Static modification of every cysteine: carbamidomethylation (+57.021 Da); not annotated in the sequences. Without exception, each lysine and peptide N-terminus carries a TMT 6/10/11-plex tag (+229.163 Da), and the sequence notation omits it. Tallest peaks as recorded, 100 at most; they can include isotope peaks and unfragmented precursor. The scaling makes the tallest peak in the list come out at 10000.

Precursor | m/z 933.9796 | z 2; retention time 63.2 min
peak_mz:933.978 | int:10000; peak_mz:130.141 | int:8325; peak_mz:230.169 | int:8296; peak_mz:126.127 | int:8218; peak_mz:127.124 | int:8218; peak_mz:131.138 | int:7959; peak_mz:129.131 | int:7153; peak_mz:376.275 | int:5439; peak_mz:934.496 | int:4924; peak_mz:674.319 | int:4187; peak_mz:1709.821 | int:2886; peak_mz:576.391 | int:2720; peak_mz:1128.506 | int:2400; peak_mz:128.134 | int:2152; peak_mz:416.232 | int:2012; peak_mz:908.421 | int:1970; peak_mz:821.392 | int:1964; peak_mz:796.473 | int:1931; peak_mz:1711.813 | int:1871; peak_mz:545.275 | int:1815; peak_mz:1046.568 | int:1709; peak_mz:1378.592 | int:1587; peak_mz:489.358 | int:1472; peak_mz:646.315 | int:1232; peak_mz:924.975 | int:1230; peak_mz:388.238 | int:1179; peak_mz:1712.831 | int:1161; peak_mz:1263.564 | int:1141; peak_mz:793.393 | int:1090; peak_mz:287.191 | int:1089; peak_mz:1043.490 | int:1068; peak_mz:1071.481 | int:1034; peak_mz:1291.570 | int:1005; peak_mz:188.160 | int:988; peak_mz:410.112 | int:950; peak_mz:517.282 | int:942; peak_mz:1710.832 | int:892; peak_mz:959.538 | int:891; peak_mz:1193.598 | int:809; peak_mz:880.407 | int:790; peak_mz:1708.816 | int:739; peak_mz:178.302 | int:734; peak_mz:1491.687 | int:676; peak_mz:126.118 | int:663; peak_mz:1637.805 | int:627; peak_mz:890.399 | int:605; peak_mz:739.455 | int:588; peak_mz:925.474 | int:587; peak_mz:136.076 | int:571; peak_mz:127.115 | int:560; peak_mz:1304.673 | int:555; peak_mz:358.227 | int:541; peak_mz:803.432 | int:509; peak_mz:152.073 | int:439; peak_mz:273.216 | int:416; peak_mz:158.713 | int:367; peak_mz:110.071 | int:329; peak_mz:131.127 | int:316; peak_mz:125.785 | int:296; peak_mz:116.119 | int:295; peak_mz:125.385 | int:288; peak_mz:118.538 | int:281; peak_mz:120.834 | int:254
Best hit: GEEEFSYGYSLK 0.99
PTMs: only the fixed ones
Elemental formula: C80[13C]8H129N15[15N]2O27
Precursor mass error: -0.3 ppm
Explained intensity: 82%
Bonds covered: 11 of 11
Order taken from the database: none
Ion assignments:
376.275: y1
489.358: y2
576.391: y3
739.455: y4
796.473: y5
959.538: y6
1046.568: y7
287.191: b1
416.232: b2
545.275: b3
674.319: b4
821.392: b5
908.421: b6
1071.481: b7
1128.506: b8
1291.570: b9
1378.592: b10
1491.687: b11
1304.673: y9-H2O
890.399: b6-H2O
388.238: a2
517.282: a3
793.393: a5
1043.490: a7
1263.564: a9
924.975: precursor-H2O++
933.978: precursor++
136.076: Imm-Y
230.169: tag ion
126.118: tag reporter
126.127: tag reporter
127.124: tag reporter
128.134: tag reporter
129.131: tag reporter
130.141: tag reporter
131.138: tag reporter
925.474: precursor-H2O++ 13C

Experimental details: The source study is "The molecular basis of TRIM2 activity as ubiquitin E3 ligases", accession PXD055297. Organisms in this study: Homo sapiens and Mus musculus. Experimental condition: method: TMT isobaric labelling, high pH reversed-phase fractionation, nanoLC-MS/MS DDA; fraction: fraction 10. The protease here was trypsin. MS2 fragmentation method: HCD.